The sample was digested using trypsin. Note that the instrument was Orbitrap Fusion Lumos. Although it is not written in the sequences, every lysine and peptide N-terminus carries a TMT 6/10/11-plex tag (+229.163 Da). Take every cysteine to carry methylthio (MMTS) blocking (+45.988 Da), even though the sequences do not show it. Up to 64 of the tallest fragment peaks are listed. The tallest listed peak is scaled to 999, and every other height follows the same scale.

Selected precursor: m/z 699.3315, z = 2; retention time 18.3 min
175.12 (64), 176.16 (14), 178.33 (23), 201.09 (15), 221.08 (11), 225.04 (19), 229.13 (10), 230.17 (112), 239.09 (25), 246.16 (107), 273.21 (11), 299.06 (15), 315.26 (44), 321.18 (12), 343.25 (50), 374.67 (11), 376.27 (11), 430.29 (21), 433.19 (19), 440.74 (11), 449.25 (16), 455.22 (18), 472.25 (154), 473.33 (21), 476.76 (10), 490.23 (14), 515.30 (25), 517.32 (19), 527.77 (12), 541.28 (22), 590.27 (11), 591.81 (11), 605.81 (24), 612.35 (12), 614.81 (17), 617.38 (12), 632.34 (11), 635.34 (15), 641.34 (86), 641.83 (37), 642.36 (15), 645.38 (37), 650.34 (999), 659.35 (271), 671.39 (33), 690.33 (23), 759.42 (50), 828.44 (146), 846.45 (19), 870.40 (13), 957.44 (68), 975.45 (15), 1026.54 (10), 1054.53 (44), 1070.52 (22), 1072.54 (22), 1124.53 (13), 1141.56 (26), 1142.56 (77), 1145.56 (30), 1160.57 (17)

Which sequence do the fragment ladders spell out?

The uncharged mass of the precursor at m/z 699.3315 (2+) is 1396.648 Da.

With water plus a proton (19.018) as the starting point, the y ladder from the C-terminus reads:
y1 175.12: +156.10 = R
y2 246.16: +71.04 = A
y4 472.25: +226.09 = a gap (could be E + P, in either order)
Remaining mass between the last y ion and MH+: 925.41 = a gap, left open

From the N-terminus, the b series, with one proton (1.007) as its origin:
b1 343.25: +342.24 = L/I with the terminal +229.16
b2 430.29: +87.04 = S
b3 517.32: +87.03 = S
b4 645.38: +128.06 = Q
b5 759.42: +114.04 = N

Joining the ladders at b 759.42 and y 472.25: 166.99 = S(+79.97)

The steps fix LSSQNS(ph)[gap 226.09]AR, where a mass stands for residues that they leave open. L is written for L/I.

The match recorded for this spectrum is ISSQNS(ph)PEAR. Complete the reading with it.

226.09 Da is PE, whose residues add up to 226.095.
Its calculated mass is 1396.655 Da, and the precursor gives 1396.648.

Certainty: confident
Peak labels: y1 (175.12), internal EA (201.09), y2-NH3 (229.13), whole tag (230.17), y2 (246.16), a1 (315.26), b1 (343.25), b2 (430.29), y4-NH3 (455.22), y4 (472.25), b3 (517.32), a4 (617.38), b4 (645.38), parent-H3PO4^2 (650.34), parent-H2O^2 (690.33), b5 (759.42), b6-H3PO4 (828.44), y8-H3PO4 (870.40), y9-H3PO4 (957.44), b8-H3PO4 (1054.53)